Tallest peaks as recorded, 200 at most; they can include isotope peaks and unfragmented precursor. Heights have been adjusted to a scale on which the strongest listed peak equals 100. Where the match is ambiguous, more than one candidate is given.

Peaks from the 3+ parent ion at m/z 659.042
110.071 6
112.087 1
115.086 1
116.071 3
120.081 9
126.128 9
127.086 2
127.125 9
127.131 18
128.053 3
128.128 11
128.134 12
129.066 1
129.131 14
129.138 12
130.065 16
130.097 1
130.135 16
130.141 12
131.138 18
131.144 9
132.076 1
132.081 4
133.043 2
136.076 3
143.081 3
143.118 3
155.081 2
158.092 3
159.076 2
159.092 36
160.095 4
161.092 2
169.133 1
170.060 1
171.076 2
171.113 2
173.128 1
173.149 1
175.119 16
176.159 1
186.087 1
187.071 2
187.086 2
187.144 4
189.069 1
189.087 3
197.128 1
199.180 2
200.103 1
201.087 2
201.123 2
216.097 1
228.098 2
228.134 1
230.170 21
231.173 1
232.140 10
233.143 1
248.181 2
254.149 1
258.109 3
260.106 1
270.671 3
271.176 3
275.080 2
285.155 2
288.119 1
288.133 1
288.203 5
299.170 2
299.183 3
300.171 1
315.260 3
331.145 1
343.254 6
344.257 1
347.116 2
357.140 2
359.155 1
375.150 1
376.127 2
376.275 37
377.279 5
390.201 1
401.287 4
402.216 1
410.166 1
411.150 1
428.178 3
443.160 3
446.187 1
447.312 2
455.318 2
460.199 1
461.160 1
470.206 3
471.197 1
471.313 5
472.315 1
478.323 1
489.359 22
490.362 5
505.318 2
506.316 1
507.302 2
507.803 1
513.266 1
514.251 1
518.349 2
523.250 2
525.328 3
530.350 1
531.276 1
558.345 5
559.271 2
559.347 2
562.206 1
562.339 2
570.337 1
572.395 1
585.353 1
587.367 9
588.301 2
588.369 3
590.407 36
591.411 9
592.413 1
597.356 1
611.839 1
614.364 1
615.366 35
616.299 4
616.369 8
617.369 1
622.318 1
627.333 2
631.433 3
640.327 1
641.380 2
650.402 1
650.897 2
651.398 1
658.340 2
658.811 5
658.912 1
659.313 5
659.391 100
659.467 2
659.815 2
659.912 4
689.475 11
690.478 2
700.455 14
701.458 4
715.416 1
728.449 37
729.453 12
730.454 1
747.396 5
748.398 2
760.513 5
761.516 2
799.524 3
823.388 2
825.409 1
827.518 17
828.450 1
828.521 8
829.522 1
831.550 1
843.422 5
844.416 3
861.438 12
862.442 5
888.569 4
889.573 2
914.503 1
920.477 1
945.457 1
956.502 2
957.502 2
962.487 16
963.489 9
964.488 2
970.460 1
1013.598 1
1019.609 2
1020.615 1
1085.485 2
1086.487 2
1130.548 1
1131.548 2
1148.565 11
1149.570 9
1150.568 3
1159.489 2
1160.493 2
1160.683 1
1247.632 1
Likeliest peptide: STGEALVQGLMGAAVTLK[TMT6plex] - near certain, 99%
Theoretical neutral mass: 1974.1023 Da | Taxon: Mus musculus | Precursor neutral mass: 1974.104 Da | Stretches of unproven order: S1-T2, G3-E4, V7-G9
Explained peaks:
376.275  y1
489.359  y2
590.407  y3
689.475  y4
760.513  y5
831.550  y6
888.569  y7
1019.609  y8
189.087  b2
375.150  b4
446.187  b5
559.271  b6
843.422  b9
956.502  b10
572.395  y3-H2O
171.076  b2-H2O
228.098  b3-H2O
357.140  b4-H2O
428.178  b5-H2O
640.327  b7-H2O
825.409  b9-H2O
161.092  a2
531.276  a6
200.103  int(GAA)
258.109  int(GEA)
260.106  int(MGA)
285.155  int(VQG)
288.119  int(TGE)
299.170  int(QGL)
331.145  int(MGAA)
359.155  int(TGEA)
230.170  intact tag
126.128  reporter
127.125  reporter
127.131  reporter
128.128  reporter
128.134  reporter
129.131  reporter
129.138  reporter
130.135  reporter
130.141  reporter
131.138  reporter
131.144  reporter
231.173  intact tag iso1
377.279  y1 iso1
490.362  y2 iso1
591.411  y3 iso1
592.413  y3 iso2
690.478  y4 iso1
761.516  y5 iso1
889.573  y7 iso1
957.502  b10 iso1
1020.615  y8 iso1

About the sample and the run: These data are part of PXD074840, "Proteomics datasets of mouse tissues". The sample was taken from Mus musculus. Conditions of this sample: strain: C57BL/6N; sex: male and female mixed in TMT set. Proteolysis: trypsin. Which instrument and fragmentation? Orbitrap Exploris 240 and HCD.